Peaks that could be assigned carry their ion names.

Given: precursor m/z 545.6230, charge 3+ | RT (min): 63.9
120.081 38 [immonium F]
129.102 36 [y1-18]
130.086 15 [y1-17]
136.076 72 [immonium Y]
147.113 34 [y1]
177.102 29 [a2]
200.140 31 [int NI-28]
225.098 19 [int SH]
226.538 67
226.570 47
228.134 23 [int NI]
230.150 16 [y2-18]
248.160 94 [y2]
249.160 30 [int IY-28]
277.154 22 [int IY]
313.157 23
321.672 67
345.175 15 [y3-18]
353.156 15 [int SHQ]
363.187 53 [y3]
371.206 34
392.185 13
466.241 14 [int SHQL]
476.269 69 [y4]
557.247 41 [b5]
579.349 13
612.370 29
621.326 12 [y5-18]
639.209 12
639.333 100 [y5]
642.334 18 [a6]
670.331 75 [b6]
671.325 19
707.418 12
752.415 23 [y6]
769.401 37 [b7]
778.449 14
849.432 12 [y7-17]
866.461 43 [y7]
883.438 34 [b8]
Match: GFSHQLVNIYLDTK (very strong)
Chemical formula: C75H115N19O22; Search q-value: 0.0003; Stretches of unproven order: G1-Q5

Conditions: Sample conditions: organism: Fervidobacterium sp; strain: DSM 21710; genome: CP126500. Protease: trypsin. Instrument used: Orbitrap Exploris 480.